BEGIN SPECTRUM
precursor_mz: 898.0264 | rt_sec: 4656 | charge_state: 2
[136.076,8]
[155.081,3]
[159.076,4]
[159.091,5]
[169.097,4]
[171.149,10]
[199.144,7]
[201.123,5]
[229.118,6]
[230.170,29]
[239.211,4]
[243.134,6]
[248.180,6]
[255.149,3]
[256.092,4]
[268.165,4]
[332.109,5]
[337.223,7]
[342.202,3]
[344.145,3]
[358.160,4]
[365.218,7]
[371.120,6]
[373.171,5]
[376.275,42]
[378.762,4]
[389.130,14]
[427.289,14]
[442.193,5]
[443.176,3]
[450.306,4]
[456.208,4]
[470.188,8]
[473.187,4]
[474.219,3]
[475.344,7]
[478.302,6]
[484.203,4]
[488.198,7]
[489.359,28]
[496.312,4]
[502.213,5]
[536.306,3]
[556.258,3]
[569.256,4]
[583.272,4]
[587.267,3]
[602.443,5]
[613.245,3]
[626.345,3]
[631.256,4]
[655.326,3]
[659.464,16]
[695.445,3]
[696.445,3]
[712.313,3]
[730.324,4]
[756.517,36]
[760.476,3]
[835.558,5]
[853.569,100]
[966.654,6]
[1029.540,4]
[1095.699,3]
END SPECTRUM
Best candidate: VVGTDDIELPPGILK[TMT6plex] - almost certain
Modified residues: a TMT 6/10/11-plex tag on K15
Chemical formula: C79[13C]4H140N17[15N]O25
Share of listed intensity explained: 68%
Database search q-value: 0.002
Fragment matches: y1 (376.275); y2 (489.359); y3 (602.443); y4 (659.464); y5 (756.517); y6 (853.569); y7 (966.654); y8 (1095.699); b2 (199.144); b6 (587.267); b6-H2O (569.256); a2 (171.149); internal PG (155.081); internal GT (159.076); internal DI-CO (201.123); internal DI (229.118); internal IE (243.134); internal PGI (268.165); internal TDD (332.109); internal DDI (344.145); internal DIE (358.160); internal LPPG (365.218); internal VGTD (373.171); internal GTDD (389.130); internal DDIE (473.187); internal PPGIL (478.302); whole tag (230.170)

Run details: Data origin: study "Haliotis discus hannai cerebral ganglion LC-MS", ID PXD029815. In terms of species, the sample is from Haliotis discus hannai. Digestion was done with trypsin. The fragmentation method was HCD, and the measurements were made on LTQ FT.